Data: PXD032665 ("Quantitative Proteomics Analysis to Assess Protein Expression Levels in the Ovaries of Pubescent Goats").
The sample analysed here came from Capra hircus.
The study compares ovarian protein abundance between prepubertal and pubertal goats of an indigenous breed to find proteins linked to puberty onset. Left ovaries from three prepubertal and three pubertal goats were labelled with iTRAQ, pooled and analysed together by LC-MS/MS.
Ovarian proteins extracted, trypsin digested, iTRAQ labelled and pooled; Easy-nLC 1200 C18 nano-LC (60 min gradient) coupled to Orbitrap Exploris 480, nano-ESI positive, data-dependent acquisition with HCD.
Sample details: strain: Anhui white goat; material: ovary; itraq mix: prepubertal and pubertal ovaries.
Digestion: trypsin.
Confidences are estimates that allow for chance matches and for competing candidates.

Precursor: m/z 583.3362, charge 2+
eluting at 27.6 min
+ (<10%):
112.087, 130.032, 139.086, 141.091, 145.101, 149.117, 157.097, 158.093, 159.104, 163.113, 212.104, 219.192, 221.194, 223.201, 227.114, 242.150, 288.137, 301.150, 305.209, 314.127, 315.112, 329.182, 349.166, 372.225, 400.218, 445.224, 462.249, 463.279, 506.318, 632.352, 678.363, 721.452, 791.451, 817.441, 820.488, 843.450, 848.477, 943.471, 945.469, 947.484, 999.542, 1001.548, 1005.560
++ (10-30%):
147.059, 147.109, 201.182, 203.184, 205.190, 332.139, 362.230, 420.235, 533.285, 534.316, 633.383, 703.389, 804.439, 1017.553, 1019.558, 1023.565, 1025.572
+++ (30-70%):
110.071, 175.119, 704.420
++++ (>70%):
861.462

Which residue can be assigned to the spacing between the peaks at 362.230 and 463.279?
Here the gap is 101.049, a match for threonine (T) with its residue mass of 101.048.

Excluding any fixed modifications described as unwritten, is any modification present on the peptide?
Yes, this peptide has an iTRAQ 8-plex tag on the N-terminus and propionamide on C7.

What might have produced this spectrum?
1) (itraq8)-GTAVAIC(pam)R (prob. 90%)

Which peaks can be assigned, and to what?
{"175.119": "y1", "349.166": "y2", "462.249": "y3", "533.285": "y4", "632.352": "y5", "703.389": "y6", "804.439": "y7", "362.230": "b1", "463.279": "b2", "534.316": "b3", "633.383": "b4", "704.420": "b5", "158.093": "y1-17", "332.139": "y2-17", "445.224": "y3-17", "506.318": "a3", "242.150": "int(AVA)", "112.087": "imm(R-17)", "305.209": "tag ion"}

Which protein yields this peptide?
Calcium-transporting ATPase (A0A8C2RFL5), residues 630 to 637 (shared; other genes: 7).

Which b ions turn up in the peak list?
b1, b2, b3, b4 and b5.